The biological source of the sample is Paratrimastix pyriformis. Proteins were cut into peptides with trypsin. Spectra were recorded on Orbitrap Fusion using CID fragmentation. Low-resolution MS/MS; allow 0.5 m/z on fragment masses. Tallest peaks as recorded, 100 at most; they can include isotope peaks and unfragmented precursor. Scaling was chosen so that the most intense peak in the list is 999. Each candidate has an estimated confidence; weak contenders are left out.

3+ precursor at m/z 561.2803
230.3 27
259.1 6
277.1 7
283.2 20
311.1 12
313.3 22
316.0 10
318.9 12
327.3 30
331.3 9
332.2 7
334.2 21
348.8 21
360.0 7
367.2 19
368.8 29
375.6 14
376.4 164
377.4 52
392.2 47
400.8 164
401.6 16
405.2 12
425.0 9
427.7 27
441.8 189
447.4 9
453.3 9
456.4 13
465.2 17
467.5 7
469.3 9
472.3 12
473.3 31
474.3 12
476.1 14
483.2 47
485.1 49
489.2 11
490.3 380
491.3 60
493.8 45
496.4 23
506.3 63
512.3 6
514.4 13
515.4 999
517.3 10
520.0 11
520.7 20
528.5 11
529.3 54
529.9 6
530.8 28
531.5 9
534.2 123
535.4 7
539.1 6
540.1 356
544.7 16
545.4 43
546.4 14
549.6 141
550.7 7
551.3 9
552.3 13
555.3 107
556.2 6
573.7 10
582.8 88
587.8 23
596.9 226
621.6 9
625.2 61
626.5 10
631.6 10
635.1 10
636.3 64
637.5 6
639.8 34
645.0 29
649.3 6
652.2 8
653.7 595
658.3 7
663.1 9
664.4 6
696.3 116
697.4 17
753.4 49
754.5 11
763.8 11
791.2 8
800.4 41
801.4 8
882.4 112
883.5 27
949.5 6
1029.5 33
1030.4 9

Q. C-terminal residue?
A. Lysine, i.e. K.

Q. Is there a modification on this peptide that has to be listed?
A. Yes, list a TMT 6/10/11-plex tag on the N-terminus, oxidation on M7 and a TMT 6/10/11-plex tag on K10.

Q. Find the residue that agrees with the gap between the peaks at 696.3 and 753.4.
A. Measured gap 57.1 versus residue mass 57.0: a match to glycine (G).

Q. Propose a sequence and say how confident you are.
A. [+229.1629]-HEEAGEM[+15.9949]YNK[+229.1629] (99%)

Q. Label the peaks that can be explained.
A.
376.4  y1 +K[+229.1629]
490.3  y2 +N
327.3  y3^2 +Y
800.4  y4 +M[+15.9949]
400.8  y4^2
493.8  y6^2 +GE
529.3  y7^2 +A
496.4  b2 +[+229.1629]-HE
625.2  b3 +E
313.3  b3^2
696.3  b4 +A
348.8  b4^2
753.4  b5 +G
882.4  b6 +E
441.8  b6^2
1029.5  b7 +M[+15.9949]
515.4  b7^2
596.9  b8^2 +Y
653.7  b9^2 +N
473.3  y2-NH3
636.3  y3-NH3
555.3  parent-H2O^3
474.3  y2-NH3 13C
491.3  y2 13C
637.5  y3-NH3 13C
697.4  b4 13C
754.5  b5 13C
801.4  y4 13C
883.5  b6 13C
1030.4  b7 13C

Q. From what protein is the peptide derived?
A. Alpha-soluble NSF attachment protein (PAPYR_4886, A0ABQ8UKZ0), residues 26 to 35.

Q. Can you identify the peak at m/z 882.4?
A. The ion b6 accounts for m/z 882.4: the first 6 residues (HEEAGE), charge 1+.